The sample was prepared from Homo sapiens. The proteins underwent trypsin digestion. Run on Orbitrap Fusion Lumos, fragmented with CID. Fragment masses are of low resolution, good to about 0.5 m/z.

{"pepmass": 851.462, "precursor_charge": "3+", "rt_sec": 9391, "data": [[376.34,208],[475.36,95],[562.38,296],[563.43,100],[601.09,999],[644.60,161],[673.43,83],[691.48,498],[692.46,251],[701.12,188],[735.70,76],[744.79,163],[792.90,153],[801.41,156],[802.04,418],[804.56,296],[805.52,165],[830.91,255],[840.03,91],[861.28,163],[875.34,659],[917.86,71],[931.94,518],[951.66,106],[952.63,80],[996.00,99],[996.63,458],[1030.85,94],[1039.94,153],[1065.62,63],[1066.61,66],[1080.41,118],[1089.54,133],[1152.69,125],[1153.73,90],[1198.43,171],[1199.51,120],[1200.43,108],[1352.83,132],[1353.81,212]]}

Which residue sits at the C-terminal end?
K = lysine.

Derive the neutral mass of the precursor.
Computed: 2551.364 Da. Method: (m/z − 1.00728) × 3.

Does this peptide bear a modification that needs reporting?
Yep: a TMT 6/10/11-plex tag on the N-terminus and a TMT 6/10/11-plex tag on K21.

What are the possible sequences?
(tmt)-GRPGSGTSGVDSLSNFIESVK(tmt) - very high

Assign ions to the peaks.
b11++ = 601.09; b16++ = 875.34; b17++ = 931.94; y4+ = 691.48; y5+ = 804.56; y3+ = 562.38; y4+ M+1 = 692.46; y1+ = 376.34; b13++ = 701.12; y5+ M+1 = 805.52; b14++ = 744.79; b12++ = 644.60; b15++ = 801.41; b19++ = 1039.94; b15-NH3++ or b15-H2O++ = 792.90; b20++ = 1089.54; y10+ = 1352.83; y8+ = 1152.69; y6+ = 951.66; y3+ M+1 = 563.43; b18++ = 996.00; y2+ = 475.36; y8+ M+1 = 1153.73; y4-H2O+ = 673.43; y6+ M+1 = 952.63; b14-H2O++ = 735.70; y7+ = 1065.62

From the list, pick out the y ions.
y1, y2, y3, y4, y5, y6, y7, y8 and y10.

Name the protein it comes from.
RNA-binding protein 12B (RBM12B, Q8IXT5), residues 94 to 114.

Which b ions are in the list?
b11, b12, b13, b14, b15, b16, b17, b18, b19 and b20.